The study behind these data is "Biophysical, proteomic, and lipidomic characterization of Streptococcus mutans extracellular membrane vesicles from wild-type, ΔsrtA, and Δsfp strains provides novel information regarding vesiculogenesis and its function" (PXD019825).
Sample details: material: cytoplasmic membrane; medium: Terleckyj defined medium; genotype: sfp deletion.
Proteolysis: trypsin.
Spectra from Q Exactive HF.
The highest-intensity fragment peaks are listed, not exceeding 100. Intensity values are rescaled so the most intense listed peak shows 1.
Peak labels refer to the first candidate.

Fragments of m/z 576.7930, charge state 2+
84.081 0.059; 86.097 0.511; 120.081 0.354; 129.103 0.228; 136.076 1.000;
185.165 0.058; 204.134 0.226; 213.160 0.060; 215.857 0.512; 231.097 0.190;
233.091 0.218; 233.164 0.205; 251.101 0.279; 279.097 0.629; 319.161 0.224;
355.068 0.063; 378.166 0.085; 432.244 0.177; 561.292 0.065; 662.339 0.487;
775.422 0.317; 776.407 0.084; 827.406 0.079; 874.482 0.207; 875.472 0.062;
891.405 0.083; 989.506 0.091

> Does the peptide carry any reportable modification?
The answer is no.

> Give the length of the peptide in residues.
Residues: 10.

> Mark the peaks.
204.13 y2 | 319.16 y3 | 432.24 y4 | 561.29 y5 | 662.34 y6 | 775.42 y7 | 874.48 y8 | 989.51 y9 | 279.10 b2 | 378.17 b3 | 129.10 y1-H2O | 251.10 a2 | 185.17 VI-CO internal | 213.16 VI internal | 231.10 TE internal | 84.08 immonium K-NH3 | 86.10 immonium L/I | 136.08 immonium Y

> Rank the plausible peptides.
YDVITEIDGK (prob. 99%)